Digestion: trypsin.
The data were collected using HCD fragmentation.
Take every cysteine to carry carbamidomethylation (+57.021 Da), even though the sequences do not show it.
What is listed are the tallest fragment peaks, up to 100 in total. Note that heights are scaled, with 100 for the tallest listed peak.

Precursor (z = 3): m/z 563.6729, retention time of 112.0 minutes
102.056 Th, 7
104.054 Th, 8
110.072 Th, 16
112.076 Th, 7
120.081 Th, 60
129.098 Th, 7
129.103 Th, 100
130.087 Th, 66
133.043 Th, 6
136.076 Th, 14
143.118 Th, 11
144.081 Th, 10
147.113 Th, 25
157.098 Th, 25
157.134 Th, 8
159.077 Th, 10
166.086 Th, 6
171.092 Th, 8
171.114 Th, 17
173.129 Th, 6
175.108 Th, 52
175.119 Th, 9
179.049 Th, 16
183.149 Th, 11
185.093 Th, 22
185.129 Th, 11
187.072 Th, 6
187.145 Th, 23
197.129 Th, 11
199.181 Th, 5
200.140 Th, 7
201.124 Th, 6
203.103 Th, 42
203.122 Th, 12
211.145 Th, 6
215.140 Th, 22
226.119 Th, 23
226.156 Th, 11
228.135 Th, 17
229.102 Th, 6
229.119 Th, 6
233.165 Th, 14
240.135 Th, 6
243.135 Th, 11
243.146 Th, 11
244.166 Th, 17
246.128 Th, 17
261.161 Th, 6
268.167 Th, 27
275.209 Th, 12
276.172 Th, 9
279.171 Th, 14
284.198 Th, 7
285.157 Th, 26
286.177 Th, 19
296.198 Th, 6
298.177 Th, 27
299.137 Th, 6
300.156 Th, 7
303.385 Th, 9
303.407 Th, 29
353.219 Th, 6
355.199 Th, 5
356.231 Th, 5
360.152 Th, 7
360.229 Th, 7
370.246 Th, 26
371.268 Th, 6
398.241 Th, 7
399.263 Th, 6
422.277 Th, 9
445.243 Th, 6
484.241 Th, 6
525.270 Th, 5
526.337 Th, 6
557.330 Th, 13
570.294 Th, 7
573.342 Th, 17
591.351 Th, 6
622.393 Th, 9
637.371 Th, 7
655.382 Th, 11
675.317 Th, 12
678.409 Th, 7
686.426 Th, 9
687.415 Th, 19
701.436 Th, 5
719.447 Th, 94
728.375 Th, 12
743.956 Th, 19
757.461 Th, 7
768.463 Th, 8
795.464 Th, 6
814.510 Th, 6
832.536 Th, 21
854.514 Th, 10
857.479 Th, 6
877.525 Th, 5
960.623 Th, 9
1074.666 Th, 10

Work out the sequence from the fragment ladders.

Since the precursor at m/z 563.6729 has charge 3+, its neutral mass is 1687.997 Da.

y series, read from the C-terminus, starting from water plus a proton (19.018):
y1 147.113: +128.095 = K
y2 275.209: +128.096 = K
y3 422.277: +147.068 = F
y5 622.393: +200.116 = a gap that may be L/I + S, or T + V (this step gives no order)
y6 719.447: +97.054 = P
y7 832.536: +113.089 = L/I
y8 960.623: +128.087 = K
y9 1074.666: +114.043 = N
MH+ exceeds the last y ion by 614.34, corresponding to a stretch of undetermined residues

b fragments, read from the N-terminus, starting with one proton (1.007):
b2 203.103: +202.096 = a gap that may be A + M, or T + T (this step gives no order)
b 857.479: +654.376 = a stretch of undetermined residues

From b 203.103, y 1074.666 and the neutral mass: 412.24 = a stretch of undetermined residues

That gives [202.096 Da][412.24 Da]NKLP[200.116 Da]FKK; these steps do not settle the rest. Mass does not tell L from I, so L stands for either.

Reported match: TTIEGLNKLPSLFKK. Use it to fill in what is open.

202.096: TT, 202.095 by calculation
412.24: IEGL, 412.232 by calculation
200.116: SL, 200.116 by calculation
The whole peptide comes to 1687.987 Da, against 1687.997 measured.

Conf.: near certain, 99%
Fragment annotation: 129.103 [y(1)-H2O], 719.447 [y(6)], 130.087 [y(1)-NH3], 120.081 [imm. F], 175.108 [a(2)], 203.103 [b(2)], 298.177 [b(3)-H2O], 285.157 [internal GLN], 147.113 [y(1)], 185.093 [b(2)-H2O], 832.536 [y(7)], 687.415 [y(12)++], 743.956 [y(13)++], 573.342 [internal PSLFK], 275.209 [y(2)], 1074.666 [y(9)], 622.393 [y(5)], 960.623 [y(8)], 422.277 [y(3)], 678.409 [y(12)-H2O++], 300.156 [internal IEG], 102.056 [imm. E], 360.229 [y(6)++], 484.241 [b(5)-H2O], 445.243 [internal PSLF], 814.510 [y(7)-H2O], 857.479 [b(8)], 701.436 [y(6)-H2O], 356.231 [internal LNK]